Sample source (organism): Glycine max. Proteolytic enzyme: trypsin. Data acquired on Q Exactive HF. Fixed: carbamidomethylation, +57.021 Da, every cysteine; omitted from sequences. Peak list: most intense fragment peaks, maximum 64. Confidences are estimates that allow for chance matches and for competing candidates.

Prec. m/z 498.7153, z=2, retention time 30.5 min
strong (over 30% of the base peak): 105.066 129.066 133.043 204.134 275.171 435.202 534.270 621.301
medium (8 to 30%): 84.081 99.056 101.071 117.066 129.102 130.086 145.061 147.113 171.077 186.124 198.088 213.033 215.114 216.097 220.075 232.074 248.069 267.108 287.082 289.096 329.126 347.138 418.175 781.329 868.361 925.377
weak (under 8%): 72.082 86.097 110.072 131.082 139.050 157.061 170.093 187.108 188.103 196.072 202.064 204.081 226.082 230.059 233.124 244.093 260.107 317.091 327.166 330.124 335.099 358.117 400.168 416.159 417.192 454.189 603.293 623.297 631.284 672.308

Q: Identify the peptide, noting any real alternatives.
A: AGSCSVCAGK (prob. 0.99)

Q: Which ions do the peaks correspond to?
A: 72.082: imm V | 84.081: imm K-NH3 | 101.071: a2 | 117.066: internal GS-CO | 129.066: b2 | 129.102: y1-H2O | 130.086: y1-NH3 | 133.043: imm C(cam) | 145.061: internal GS | 147.113: y1 | 186.124: y2-H2O | 187.108: y2-NH3 | 188.103: a3 | 198.088: b3-H2O | 204.081: internal CA-CO | 204.134: y2 | 216.097: b3 | 220.075: internal SC-CO | 230.059: internal SC-H2O | 232.074: internal CA | 248.069: internal SC | 260.107: internal VC | 275.171: y3 | 289.096: internal CAG | 317.091: internal SCS-H2O | 329.126: internal CSV-H2O | 335.099: internal SCS | 347.138: internal CSV | 358.117: b4-H2O | 417.192: y4-H2O | 418.175: y4-NH3 | 435.202: y4 | 454.189: y9-H2O²⁺ | 534.270: y5 | 603.293: y6-H2O | 621.301: y6 | 781.329: y7 | 868.361: y8 | 925.377: y9